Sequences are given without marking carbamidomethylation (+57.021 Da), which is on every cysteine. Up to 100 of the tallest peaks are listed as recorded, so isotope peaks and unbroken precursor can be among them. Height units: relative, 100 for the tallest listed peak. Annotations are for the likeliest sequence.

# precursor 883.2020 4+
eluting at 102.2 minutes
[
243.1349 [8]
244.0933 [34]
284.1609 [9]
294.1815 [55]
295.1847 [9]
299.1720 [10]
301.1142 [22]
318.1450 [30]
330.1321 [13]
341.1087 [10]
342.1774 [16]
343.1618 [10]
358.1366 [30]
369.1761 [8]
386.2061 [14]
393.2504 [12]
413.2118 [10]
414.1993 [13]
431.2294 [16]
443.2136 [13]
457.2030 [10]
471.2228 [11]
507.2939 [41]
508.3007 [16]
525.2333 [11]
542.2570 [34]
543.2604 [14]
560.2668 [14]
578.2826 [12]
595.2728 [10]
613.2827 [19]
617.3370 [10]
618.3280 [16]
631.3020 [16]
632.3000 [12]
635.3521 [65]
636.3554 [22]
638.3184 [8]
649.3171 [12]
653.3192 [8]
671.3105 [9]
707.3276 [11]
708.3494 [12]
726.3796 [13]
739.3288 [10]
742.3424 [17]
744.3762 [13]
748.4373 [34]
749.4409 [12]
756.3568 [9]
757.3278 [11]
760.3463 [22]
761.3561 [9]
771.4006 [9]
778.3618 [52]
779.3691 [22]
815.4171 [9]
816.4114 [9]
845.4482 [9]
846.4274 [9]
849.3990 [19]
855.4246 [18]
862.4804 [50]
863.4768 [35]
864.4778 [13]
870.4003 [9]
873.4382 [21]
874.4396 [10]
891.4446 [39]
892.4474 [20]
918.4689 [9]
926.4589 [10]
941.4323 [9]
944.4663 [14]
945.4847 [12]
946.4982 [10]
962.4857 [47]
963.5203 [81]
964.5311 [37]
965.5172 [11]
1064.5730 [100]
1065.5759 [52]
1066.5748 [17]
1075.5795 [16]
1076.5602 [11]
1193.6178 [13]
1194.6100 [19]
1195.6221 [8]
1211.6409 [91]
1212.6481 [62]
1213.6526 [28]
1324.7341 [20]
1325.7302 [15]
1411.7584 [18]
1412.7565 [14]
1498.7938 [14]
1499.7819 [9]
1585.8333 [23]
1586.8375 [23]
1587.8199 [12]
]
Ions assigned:
294.18 y2 +FK
393.25 y3 +V
507.29 y4 +N
635.35 y5 +Q
748.44 y6 +I
862.48 y7 +N
963.52 y8 +T
1064.57 y9 +T
1211.64 y10 +F
1324.73 y11 +L
1411.76 y12 +S
1498.79 y13 +S
1585.83 y14 +S
846.43 y31 4+
578.28 b5
707.33 b6 +E
778.36 b7 +A
891.44 b8 +I
962.49 b9 +A
1075.58 b10 +I
618.33 y5-NH3
845.45 y7-NH3
1194.61 y10-NH3
318.15 b3-H2O
431.23 b4-H2O
560.27 b5-H2O
760.35 b7-H2O
873.44 b8-H2O
944.47 b9-H2O
243.13 internal-LE
244.09 internal-NE
299.17 internal-AIN
301.11 internal-DQG
330.13 internal-EEA
342.18 internal-INN
343.16 internal-NEV
358.14 internal-NNE
386.21 internal-QGLS
413.21 internal-AINN
414.20 internal-DQGL
443.21 internal-LEEA
457.20 internal-NNEV
471.22 internal-INNE
295.18 y2 M+1
508.30 y4 M+1
636.36 y5 M+1
749.44 y6 M+1
761.36 b7-H2O M+1
779.37 b7 M+1
863.48 y7 M+1
864.48 y7 M+2
874.44 b8-H2O M+1
892.45 b8 M+1
964.53 y8 M+1
1065.58 y9 M+1
1066.57 y9 M+2
1195.62 y10-NH3 M+1
1212.65 y10 M+1
1213.65 y10 M+2
1325.73 y11 M+1
1412.76 y12 M+1
1586.84 y14 M+1
Plausible peptides: {"FSTLEEAIAINNEVDQGLSSSLFTTNIQNVFK": "secure, 99%"}
PTMs: none; Formula: C156H245N39O54; Theoretical neutral mass: 3528.7624 Da; Precursor error: +4.7 ppm; Cleavages seen: 20 of 31; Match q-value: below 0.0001; Precursor neutral mass: 3528.779 Da; Residues the ladder does not order: S2-E5, N11-L18, F31-K32

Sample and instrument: The peptides come from proteins digested with trypsin. These are HCD spectra.